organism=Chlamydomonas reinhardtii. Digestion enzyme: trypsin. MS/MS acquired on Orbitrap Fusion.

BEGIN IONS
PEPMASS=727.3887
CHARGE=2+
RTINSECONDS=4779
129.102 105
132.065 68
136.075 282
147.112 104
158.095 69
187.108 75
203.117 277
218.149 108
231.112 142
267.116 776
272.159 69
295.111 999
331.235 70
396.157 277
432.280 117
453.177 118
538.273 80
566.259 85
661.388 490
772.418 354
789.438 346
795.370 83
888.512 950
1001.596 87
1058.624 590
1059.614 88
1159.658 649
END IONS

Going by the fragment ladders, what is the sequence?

The neutral mass of the precursor (m/z 727.3887, 2+) is 1452.763 Da.

y series, read from the C-terminus, starting from water plus a proton (19.018):
y1 147.112: +128.094 = K
y2 218.149: +71.037 = A
y3 331.235: +113.086 = L/I
y4 432.280: +101.045 = T
y? 661.388: +229.108 = a gap that could be Q + T
y? 789.438: +128.050 = Q
y? 888.512: +99.074 = V
y? 1001.596: +113.084 = L/I
y? 1058.624: +57.028 = G
y? 1159.658: +101.034 = T
Remaining mass between the last y ion and MH+: 294.11 = a gap that could be F + M(+15.99), or M + Y

b series, N-terminal end first, starting from the mass of a proton (1.007):
b2 295.111: +294.104 = a gap that could be F + M(+15.99), or M + Y
b3 396.157: +101.046 = T
b4 453.177: +57.020 = G
b5 566.259: +113.082 = L/I

These singly charged ions give only part of the sequence: <gap 294.104>TGLVQ<gap 229.108>TLAK. L = Leu or Ile.

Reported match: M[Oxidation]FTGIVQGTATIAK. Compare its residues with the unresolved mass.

The gap of 294.104 is M[Oxidation]F, calculated 294.104.
The gap of 229.108 is GTA, calculated 229.106.
The whole peptide comes to 1452.765 Da, against 1452.763 measured.

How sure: secure, 99%
Assignments: {"295.111": "b2", "888.512": "y9", "267.116": "a2", "1159.658": "y12", "1058.624": "y11", "661.388": "y7", "772.418": "y8-NH3", "789.438": "y8", "396.157": "b3", "231.112": "b2-CH4SO", "453.177": "b4", "432.280": "y4", "218.149": "y2", "129.102": "y1-H2O", "147.112": "y1", "1001.596": "y10", "566.259": "b5", "331.235": "y3", "272.159": "internal TGI"}